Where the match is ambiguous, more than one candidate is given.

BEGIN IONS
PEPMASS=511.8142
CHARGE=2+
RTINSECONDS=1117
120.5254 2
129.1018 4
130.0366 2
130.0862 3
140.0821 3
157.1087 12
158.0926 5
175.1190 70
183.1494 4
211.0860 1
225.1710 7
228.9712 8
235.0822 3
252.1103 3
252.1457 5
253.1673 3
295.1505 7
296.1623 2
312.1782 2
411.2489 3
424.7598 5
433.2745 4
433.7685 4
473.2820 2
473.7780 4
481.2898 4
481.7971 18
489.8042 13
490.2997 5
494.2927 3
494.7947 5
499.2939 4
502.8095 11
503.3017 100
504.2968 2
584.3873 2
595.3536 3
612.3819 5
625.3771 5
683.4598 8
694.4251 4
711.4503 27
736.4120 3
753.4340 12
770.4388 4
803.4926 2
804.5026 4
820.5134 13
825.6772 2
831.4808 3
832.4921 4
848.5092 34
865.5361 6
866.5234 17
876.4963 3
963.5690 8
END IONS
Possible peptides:
1. RLQTIVHR 99%
PTMs: none; Formula: C44H79N17O11; Calculated monoisotopic mass: 1021.6145 Da; Matched intensity: 73%; Observed mass: 1021.614 Da
Peak labels:
175.1190,y(1)
312.1782,y(2)
411.2489,y(3)
625.3771,y(5)
753.4340,y(6)
866.5234,y(7)
433.7685,y(7)(2+)
499.2939,b(4)
612.3819,b(5)
711.4503,b(6)
848.5092,b(7)
424.7598,b(7)(2+)
157.1087,y(1)-H2O
158.0926,y(1)-NH3
295.1505,y(2)-NH3
736.4120,y(6)-NH3
253.1673,b(2)-NH3
481.2898,b(4)-H2O
595.3536,b(5)-NH3
694.4251,b(6)-NH3
831.4808,b(7)-NH3
584.3873,a(5)
683.4598,a(6)
820.5134,a(7)
502.8095,prec-H2O(2+)
503.3017,prec-NH3(2+)

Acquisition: The sample: organism: Metallosphaera javensis and Candidatus Micrarchaeota ARM-1; material: whole cells; treatment: co-culture with symbiont ARM-1. Digestion was done with trypsin. The spectra come from Orbitrap Exploris 480, and fragmentation was by HCD.